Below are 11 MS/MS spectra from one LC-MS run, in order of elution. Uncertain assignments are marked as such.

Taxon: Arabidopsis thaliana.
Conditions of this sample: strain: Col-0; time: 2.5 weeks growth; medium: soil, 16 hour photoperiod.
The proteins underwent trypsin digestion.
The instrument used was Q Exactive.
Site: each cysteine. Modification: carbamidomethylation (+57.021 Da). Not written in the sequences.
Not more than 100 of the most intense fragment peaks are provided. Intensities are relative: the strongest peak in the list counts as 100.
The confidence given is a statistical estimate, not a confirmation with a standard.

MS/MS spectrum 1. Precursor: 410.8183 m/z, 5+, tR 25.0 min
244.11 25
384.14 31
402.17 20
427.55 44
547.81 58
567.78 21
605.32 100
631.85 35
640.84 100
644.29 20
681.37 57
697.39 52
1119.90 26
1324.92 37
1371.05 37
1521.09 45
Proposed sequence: EGQSVGVIADGIDKN[+0.9840]GKPHK, 80%
Fragment ions: 605.32: y11²⁺ | 640.84: y12²⁺ | 547.81: y10²⁺ | 681.37: y6 | 697.39: y13²⁺ | 427.55: y12³⁺ | 631.85: y12-H2O²⁺ | 402.17: b4

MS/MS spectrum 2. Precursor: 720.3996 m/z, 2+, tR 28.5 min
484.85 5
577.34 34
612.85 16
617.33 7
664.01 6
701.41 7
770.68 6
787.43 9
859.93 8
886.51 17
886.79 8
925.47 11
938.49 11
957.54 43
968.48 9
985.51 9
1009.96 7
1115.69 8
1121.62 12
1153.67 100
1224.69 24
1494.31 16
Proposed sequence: SQAPVAVQENGLVK, 90%
Fragment ions: 1153.67: y11 | 957.54: y9 | 577.34: y11²⁺ | 1224.69: y12 | 886.51: y8 | 612.85: y12²⁺ | 787.43: y7

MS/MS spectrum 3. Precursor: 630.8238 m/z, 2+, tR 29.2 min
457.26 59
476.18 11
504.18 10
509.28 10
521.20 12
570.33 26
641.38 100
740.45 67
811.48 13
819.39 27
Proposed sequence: GYDNAVALPAGGR, 90%
Fragment ions: 641.38: y7 | 740.45: y8 | 457.26: y5 | 570.33: y6 | 811.48: y9 | 521.20: b5 | 504.18: b5-NH3

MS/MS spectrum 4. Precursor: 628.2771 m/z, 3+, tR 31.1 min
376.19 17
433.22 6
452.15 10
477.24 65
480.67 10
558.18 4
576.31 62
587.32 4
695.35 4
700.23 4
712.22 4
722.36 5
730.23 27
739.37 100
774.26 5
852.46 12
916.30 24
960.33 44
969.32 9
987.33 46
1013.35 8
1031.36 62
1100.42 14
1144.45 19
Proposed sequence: SAEM[+15.9949]VTDEGAIYVTSNR with an aluminium ion in place of three protons (+23.958 Da); the site is not settled, 40%
Fragment ions: 739.37: y6 | 477.24: y4 | 1031.36: b10 | 576.31: y5 | 960.33: b9 | 1144.45: b11 | 852.46: y7 | 1013.35: b10-H2O | 774.26: b7 | 558.18: b5

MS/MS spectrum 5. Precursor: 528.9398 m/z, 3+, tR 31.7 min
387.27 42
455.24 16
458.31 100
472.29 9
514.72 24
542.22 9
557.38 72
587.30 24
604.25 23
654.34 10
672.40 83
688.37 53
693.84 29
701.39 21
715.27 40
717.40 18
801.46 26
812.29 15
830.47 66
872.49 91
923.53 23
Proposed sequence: VVGFDQDKDVAVLR with an aluminium ion in place of three protons (+23.958 Da); the site is not settled, 40%
Fragment ions: 458.31: y4 | 672.40: y6 | 557.38: y5 | 387.27: y3 | 693.84: y12²⁺ | 514.72: b9²⁺ | 542.22: b5

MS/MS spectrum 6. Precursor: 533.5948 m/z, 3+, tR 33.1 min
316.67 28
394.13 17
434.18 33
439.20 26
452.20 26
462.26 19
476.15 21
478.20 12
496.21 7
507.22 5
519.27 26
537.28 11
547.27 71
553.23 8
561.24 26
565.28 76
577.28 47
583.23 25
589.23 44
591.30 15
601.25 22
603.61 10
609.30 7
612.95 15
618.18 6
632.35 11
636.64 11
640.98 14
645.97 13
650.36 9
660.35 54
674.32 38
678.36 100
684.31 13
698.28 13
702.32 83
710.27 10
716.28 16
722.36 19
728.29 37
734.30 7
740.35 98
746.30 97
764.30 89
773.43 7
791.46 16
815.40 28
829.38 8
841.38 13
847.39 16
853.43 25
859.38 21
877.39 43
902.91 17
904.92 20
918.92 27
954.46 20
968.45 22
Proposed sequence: EQHTLIIYDDLSK, carrying an aluminium ion in place of three protons (+23.958 Da) at an undetermined site, 90%
Fragment ions: 746.30: y6-H2O | 764.30: y6 | 877.39: y7 | 439.20: y7²⁺ | 583.23: y5-H2O | 601.25: y5 | 859.38: y7-H2O | 462.26: y4 | 478.20: b4-H2O | 609.30: b5 | 496.21: b4

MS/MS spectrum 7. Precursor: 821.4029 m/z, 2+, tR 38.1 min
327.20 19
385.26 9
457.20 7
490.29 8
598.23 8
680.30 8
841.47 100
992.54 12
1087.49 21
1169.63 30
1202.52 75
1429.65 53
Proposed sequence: LVNLDSW[+31.9898]YELETK, 35%
Fragment ions: 1202.52: y9 | 1429.65: y11 | 1087.49: y8 | 327.20: b3 | 490.29: y4

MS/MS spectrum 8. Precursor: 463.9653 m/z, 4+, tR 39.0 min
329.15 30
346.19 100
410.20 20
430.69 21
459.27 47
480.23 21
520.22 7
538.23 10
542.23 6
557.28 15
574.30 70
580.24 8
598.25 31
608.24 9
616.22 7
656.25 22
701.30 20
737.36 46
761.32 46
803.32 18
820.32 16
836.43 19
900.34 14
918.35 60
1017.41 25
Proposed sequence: SSLSAEGFDVVYDINGR plus an aluminium ion in place of three protons (+23.958 Da), site not determined, 90%
Fragment ions: 346.19: y3 | 574.30: y5 | 918.35: b9 | 459.27: y4 | 737.36: y6 | 1017.41: b10 | 656.25: b7 | 410.20: y7-NH3²⁺ | 836.43: y7 | 803.32: b8 | 900.34: b9-H2O

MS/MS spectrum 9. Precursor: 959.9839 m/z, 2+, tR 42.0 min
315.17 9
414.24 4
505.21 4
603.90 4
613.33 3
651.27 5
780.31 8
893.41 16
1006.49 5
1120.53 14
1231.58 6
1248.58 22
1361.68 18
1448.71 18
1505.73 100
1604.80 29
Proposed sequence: ATAAVGSLQNLIEEW[+31.9898]ER, 85%
Fragment ions: 1505.73: y12 | 1604.80: y13 | 1248.58: y9 | 1448.71: y11 | 1361.68: y10 | 893.41: y6 | 1120.53: y8 | 315.17: b4 | 780.31: y5 | 1231.58: y9-NH3 | 1006.49: y7 | 651.27: y4 | 505.21: y3-NH3 | 414.24: b5

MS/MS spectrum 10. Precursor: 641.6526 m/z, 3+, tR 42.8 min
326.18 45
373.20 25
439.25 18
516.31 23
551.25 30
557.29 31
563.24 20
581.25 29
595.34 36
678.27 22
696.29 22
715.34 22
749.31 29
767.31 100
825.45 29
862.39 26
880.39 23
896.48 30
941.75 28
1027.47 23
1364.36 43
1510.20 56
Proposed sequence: DPILGVTEAFLADPSPEK + an aluminium ion in place of three protons (+23.958 Da) (site open), 40%
Fragment ions: 767.31: y7 | 595.34: b6 | 557.29: y5 | 896.48: b9 | 749.31: y7-H2O | 825.45: b8 | 862.39: y8-H2O | 880.39: y8 | 1027.47: y9 | 678.27: y6-H2O | 696.29: y6 | 439.25: b4

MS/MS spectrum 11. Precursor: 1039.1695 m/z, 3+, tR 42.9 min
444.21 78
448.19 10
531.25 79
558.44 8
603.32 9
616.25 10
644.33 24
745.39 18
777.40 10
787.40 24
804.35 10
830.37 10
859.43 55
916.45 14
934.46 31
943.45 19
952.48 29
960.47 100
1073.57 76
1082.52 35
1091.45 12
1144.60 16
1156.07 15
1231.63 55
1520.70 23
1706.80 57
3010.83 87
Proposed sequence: TTSGTPFLFPTTGTGAW[+31.9898]ESALTNTLSPGDR, 35%
Fragment ions: 960.47: y9 | 531.25: y5 | 444.21: y4 | 1073.57: y10 | 1706.80: y16 | 859.43: y8 | 1231.63: y12 | 1082.52: y21²⁺ | 934.46: b9-H2O | 952.48: b9 | 787.40: b8-H2O | 644.33: y6 | 943.45: y9-NH3 | 745.39: y7 | 1144.60: y11 | 1156.07: y22²⁺